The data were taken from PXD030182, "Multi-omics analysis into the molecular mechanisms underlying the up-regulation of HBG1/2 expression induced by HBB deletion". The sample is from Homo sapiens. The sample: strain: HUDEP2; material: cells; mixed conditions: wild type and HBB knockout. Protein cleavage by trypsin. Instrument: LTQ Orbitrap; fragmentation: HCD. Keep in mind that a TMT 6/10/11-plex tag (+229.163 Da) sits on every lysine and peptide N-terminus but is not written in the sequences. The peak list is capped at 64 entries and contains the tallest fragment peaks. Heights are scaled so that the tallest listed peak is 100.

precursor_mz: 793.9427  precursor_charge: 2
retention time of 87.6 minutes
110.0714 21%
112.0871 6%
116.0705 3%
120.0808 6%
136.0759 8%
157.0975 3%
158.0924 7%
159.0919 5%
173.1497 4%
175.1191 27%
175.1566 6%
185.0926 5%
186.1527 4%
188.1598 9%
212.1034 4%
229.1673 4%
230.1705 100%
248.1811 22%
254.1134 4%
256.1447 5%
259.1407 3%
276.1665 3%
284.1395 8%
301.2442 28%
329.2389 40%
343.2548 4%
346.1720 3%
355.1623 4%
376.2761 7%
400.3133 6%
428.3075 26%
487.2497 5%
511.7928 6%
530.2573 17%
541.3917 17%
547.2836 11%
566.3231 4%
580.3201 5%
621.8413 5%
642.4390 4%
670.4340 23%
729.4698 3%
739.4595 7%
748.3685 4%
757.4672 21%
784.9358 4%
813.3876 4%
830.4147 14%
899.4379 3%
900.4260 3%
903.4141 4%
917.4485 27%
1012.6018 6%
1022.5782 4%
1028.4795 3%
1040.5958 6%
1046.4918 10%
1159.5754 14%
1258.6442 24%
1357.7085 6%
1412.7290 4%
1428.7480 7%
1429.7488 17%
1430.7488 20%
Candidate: VVLESPWPSSTR
Estimated confidence: 99%
Next best: none
Modifications: only the fixed ones | Molecular formula: C69[13C]4H116N17[15N]O21 | Calculated mass: 1585.8667 Da | Precursor mass error: +2.6 ppm | Cleavages seen: 8 of 11 | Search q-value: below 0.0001
Peak identities:
110.0714 21% = ?
112.0871 6% = imm R-NH3
116.0705 3% = ?
120.0808 6% = ?
136.0759 8% = ?
157.0975 3% = int. SP-CO
158.0924 7% = y1-NH3+
159.0919 5% = imm W
173.1497 4% = ?
175.1191 27% = y1+
175.1566 6% = ?
185.0926 5% = int. SP
186.1527 4% = ?
188.1598 9% = ?
212.1034 4% = ?
229.1673 4% = ?
230.1705 100% = tag ion
248.1811 22% = ?
254.1134 4% = ?
256.1447 5% = int. PW-CO
259.1407 3% = y2-NH3+
276.1665 3% = y2+
284.1395 8% = int. PW
301.2442 28% = a1+
329.2389 40% = b1+
343.2548 4% = ?
346.1720 3% = y3-NH3+
355.1623 4% = ?
376.2761 7% = ?
400.3133 6% = a2+
428.3075 26% = b2+
487.2497 5% = ?
511.7928 6% = ?
530.2573 17% = y5-NH3+
541.3917 17% = b3+
547.2836 11% = y5+
566.3231 4% = ?
580.3201 5% = ?
621.8413 5% = ?
642.4390 4% = a4+
670.4340 23% = b4+
729.4698 3% = a5+
739.4595 7% = b5-H2O+
748.3685 4% = ?
757.4672 21% = b5+
784.9358 4% = parent-H2O++
813.3876 4% = y7-NH3+
830.4147 14% = y7+
899.4379 3% = y8-H2O+
900.4260 3% = y8-NH3+
903.4141 4% = ?
917.4485 27% = y8+
1012.6018 6% = a7+
1022.5782 4% = ?
1028.4795 3% = y9-H2O+
1040.5958 6% = b7+
1046.4918 10% = y9+
1159.5754 14% = y10+
1258.6442 24% = y11+
1357.7085 6% = ?
1412.7290 4% = ?
1428.7480 7% = ?
1429.7488 17% = ?
1430.7488 20% = ?